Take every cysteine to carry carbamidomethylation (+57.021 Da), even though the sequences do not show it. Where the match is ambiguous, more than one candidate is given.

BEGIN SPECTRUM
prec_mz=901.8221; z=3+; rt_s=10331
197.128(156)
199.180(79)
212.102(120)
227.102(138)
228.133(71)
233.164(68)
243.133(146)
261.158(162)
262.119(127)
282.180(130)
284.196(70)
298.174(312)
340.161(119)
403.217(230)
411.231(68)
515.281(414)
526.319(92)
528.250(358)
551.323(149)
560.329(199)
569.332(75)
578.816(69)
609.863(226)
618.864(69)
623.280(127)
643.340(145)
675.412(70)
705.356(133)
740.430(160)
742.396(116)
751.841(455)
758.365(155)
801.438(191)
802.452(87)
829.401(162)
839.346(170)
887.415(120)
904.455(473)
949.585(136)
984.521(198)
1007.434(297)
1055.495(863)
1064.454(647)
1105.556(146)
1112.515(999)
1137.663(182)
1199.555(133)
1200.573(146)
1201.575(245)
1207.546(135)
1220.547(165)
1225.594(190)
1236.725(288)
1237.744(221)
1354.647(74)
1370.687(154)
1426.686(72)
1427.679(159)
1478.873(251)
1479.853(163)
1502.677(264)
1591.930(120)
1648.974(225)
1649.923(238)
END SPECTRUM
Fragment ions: 515.281 y5, 643.340 y6 +Q, 758.365 y7 +D, 829.401 y8 +A, 1055.495 y10 +PE, 528.250 y10 2+, 1112.515 y11 +G, 1225.594 y12 +L, 1354.647 y13 +E, 284.196 b3 +GLL, 949.585 b9, 1137.663 b11 +TS, 569.332 b11 2+, 1236.725 b12 +V, 618.864 b12 2+, 675.412 b13 2+ +L, 1478.873 b14 +E, 1591.930 b15 +L, 1648.974 b16 +G, 560.329 b11-H2O 2+, 609.863 b12-H2O 2+, 227.102 internal PE, 243.133 internal LE
Putative peptide: GLLLRPEGLTSVLELGPEADQPEAAK
Estimated confidence: probable, 90%
PTMs: none
Molecular formula: C119H199N31O40
Intensity explained: 43%
Bonds covered: 12 of 25
Protein: Nucleolar protein 6 (NOL6, Q9H6R4)

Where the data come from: The biological source of the sample is Homo sapiens. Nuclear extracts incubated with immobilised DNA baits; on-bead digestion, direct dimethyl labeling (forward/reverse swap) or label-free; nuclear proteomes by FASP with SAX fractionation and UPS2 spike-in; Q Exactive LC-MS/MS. Fragmented by HCD.